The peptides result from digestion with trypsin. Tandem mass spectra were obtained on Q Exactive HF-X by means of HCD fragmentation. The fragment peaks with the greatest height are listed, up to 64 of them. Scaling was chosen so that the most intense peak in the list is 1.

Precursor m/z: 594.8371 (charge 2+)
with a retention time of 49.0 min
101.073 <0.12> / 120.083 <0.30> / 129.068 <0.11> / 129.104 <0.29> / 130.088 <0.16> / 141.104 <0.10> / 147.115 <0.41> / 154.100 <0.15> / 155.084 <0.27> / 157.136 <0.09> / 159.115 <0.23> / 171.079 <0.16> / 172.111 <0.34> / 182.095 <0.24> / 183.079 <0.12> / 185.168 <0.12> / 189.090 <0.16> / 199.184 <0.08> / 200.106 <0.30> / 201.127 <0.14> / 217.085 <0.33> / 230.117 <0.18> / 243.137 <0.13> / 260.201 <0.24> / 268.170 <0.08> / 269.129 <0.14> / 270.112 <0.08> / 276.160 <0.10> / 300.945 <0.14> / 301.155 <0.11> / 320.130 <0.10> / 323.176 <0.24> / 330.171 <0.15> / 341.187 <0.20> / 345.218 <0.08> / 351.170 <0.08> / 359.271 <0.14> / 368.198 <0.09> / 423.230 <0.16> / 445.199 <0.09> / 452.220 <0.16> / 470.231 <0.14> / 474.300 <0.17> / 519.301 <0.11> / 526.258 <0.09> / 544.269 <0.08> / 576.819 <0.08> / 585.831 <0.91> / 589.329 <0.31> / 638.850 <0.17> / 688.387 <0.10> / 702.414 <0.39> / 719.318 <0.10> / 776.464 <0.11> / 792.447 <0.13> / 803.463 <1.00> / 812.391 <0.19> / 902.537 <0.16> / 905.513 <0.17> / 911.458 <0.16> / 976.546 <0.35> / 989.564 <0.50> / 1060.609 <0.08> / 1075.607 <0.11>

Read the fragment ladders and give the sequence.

Given a precursor m/z of 594.8371 and a charge of 2+, the neutral mass equals 1187.660 Da.

The y ladder begins at 19.018 (water plus a proton) and is read from the C-terminus:
y1 147.115: +128.097 = K
y2 260.201: +113.086 = L/I
y3 359.271: +99.070 = V
y4 474.300: +115.029 = D
y5 589.329: +115.029 = D
y6 702.414: +113.085 = L/I
y7 803.463: +101.049 = T
y8 902.537: +99.074 = V
y9 989.564: +87.027 = S
y10 1060.609: +71.045 = A
Last y ion to whole peptide (MH+): 128.06 = Q

The sequence assigned to this spectrum is QASVTIDDVLK, and its computed mass is 1187.640 Da. The mass differences alone cannot distinguish L from I.

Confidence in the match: 99%
Fragment assignments: 101.073 a1 | 129.104 y1-H2O | 130.088 y1-NH3 | 147.115 y1 | 172.111 a2 | 182.095 b2-H2O | 183.079 b2-NH3 | 200.106 b2 | 201.127 internal-VT | 260.201 y2 | 269.129 b3-H2O | 270.112 b3-NH3 | 330.171 internal-TID | 359.271 y3 | 368.198 b4-H2O | 445.199 internal-TIDD | 470.231 b5-NH3 | 474.300 y4 | 585.831 prec-H2O++ | 589.329 y5 | 702.414 y6 | 803.463 y7 | 812.391 b8-H2O | 902.537 y8 | 911.458 b9-H2O | 989.564 y9 | 1060.609 y10